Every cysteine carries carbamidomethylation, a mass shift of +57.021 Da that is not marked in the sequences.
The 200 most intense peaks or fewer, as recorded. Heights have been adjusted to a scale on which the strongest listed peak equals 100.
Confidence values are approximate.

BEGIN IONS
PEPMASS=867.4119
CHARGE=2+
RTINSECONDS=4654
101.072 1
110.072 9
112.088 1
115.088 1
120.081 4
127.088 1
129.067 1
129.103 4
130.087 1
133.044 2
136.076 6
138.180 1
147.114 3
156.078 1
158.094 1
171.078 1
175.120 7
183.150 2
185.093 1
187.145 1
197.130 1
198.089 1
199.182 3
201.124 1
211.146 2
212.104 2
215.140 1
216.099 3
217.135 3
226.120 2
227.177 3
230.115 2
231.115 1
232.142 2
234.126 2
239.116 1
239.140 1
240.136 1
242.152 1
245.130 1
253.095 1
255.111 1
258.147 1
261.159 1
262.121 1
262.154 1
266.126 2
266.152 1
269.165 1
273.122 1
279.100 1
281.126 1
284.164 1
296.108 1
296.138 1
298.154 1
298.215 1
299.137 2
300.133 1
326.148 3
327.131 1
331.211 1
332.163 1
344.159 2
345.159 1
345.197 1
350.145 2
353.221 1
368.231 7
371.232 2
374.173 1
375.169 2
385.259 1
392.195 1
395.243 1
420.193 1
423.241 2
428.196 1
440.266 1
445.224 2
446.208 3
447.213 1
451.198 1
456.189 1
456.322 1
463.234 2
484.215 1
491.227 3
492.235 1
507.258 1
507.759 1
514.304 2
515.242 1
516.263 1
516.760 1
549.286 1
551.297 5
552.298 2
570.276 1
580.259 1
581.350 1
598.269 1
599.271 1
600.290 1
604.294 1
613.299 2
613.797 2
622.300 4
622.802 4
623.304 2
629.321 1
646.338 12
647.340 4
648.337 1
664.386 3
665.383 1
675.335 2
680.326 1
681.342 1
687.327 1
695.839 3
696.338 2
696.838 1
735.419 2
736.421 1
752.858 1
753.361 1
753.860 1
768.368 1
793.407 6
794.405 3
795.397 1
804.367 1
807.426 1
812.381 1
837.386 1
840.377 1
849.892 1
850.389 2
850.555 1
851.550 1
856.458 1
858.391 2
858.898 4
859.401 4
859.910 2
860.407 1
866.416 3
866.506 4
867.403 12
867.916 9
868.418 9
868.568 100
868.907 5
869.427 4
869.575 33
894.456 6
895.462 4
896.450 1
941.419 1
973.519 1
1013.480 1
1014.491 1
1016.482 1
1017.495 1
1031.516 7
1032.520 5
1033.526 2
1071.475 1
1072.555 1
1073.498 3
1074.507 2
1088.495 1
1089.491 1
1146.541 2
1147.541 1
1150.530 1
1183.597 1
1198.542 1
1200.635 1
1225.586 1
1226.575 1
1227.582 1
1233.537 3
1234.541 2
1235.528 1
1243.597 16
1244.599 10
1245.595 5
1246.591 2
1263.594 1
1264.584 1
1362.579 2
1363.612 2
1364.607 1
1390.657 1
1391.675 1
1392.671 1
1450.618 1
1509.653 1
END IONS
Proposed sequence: AGTNFPDHTFPSMVGR
ID confidence: high, 99%
Modified residues: none; Calculated monoisotopic mass: 1732.7991 Da; Share of listed intensity explained: 38%; Bond coverage: 13 of 15; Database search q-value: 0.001; From protein: Actin-related protein 2 (ARP2, A0A1D8PTX1); Residues: 19-34; Species: Candida albicans; Neutral mass: 1732.809 Da
Ion assignments: 101.072 [a2], 110.072 [immonium H], 112.088 [immonium R-NH3], 120.081 [immonium F], 129.067 [b2], 158.094 [y1-NH3], 175.120 [y1], 185.093 [internal-PS], 198.089 [internal-TN-H2O], 212.104 [b3-H2O], 216.099 [internal-TN], 217.135 [internal-FP-CO], 230.115 [b3], 231.115 [internal-MV], 232.142 [y2], 234.126 [internal-NF-CO], 239.116 [internal-HT], 245.130 [internal-FP], 253.095 [internal-DH], 255.111 [internal-GTN-H2O], 262.121 [internal-NF], 273.122 [internal-GTN], 326.148 [b4-H2O], 327.131 [b4-NH3], 331.211 [y3], 332.163 [internal-FPS], 344.159 [b4], 345.159 [b4 M+1], 375.169 [internal-SMVG], 420.193 [internal-GTNF], 445.224 [y4-NH3], 451.198 [internal-PDHT], 463.234 [a5], 491.227 [b5], 492.235 [b5 M+1], 507.258 [y9-H2O++], 507.759 [y9-H2O++ M+1], 516.263 [y9++], 516.760 [y9++ M+1], 549.286 [y5], 570.276 [b6-H2O], 598.269 [internal-PDHTF], 599.271 [internal-PDHTF M+1], 613.299 [y11-H2O++], 613.797 [y11-H2O++ M+1], 622.300 [y11++], 622.802 [y11++ M+1], 623.304 [y11++ M+2], 646.338 [y6], 647.340 [y6 M+1], 687.327 [y12-NH3++], 695.839 [y12++], 696.338 [y12++ M+1], 696.838 [y12++ M+2], 752.858 [y13++], 753.361 [y13++ M+1], 753.860 [y13++ M+2], 793.407 [y7], 794.405 [y7 M+1], 840.377 [b8], 858.898 [parent-NH3++], 859.401 [parent-NH3++ M+1], 859.910 [parent-NH3++ M+2], 860.407 [parent-NH3++ M+3], 894.456 [y8], 895.462 [y8 M+1], 941.419 [b9], 1014.491 [y9-NH3], 1031.516 [y9], 1032.520 [y9 M+1], 1033.526 [y9 M+2], 1088.495 [b10], 1089.491 [b10 M+1], 1146.541 [y10], 1147.541 [y10 M+1], 1225.586 [y11-H2O], 1243.597 [y11], 1244.599 [y11 M+1], 1245.595 [y11 M+2], 1246.591 [y11 M+3], 1390.657 [y12]

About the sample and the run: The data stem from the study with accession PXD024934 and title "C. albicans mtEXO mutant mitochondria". The biological material was derived from Candida albicans. The protease here was trypsin. MS instrument: LTQ Orbitrap Elite | fragmentation: HCD.